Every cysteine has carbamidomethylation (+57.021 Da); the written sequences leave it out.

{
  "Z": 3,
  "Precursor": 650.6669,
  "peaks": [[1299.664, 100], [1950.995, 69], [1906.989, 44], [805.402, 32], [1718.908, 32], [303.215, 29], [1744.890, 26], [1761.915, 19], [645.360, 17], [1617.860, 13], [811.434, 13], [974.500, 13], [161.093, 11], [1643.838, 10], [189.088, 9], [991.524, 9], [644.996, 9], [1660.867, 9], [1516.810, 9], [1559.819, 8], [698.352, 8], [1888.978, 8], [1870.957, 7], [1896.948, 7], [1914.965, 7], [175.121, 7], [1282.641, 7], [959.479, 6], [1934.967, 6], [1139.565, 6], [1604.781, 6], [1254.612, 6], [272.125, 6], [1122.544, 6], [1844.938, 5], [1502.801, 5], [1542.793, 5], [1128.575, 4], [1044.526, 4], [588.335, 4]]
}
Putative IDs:
- STTTGHLIYK[Carbamyl]CGGIDKR: 0.90
Mods: carbamylation on K10 | Monoisotopic mass: 1948.9789 Da | Share of listed intensity explained: 41% | Bonds covered: 10 of 16 | Order not shown by the fragments: S1-T2, H6-L7, C11-D15
Fragment matches: 161.093: a2; 175.121: y1; 189.088: b2; 272.125: b3-H2O; 303.215: y2; 644.996: prec-NH3+++; 698.352: b7; 805.402: y7; 811.434: b8; 959.479: y8-NH3; 974.500: b9; 1122.544: y9-NH3; 1128.575: b10-NH3; 1139.565: y9; 1502.801: y12; 1542.793: y13-NH3; 1559.819: y13; 1643.838: y14-NH3; 1660.867: y14; 1744.890: y15-NH3; 1761.915: y15; 1844.938: y16-H2O

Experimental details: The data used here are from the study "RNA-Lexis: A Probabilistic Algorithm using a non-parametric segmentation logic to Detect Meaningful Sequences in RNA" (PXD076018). Organism of origin: Homo sapiens. Proteolysis: trypsin. The mass spectrometer used for acquisition was Orbitrap Exploris 480. Fragment peaks have been charge-reduced to 1+ wherever their charge could be determined.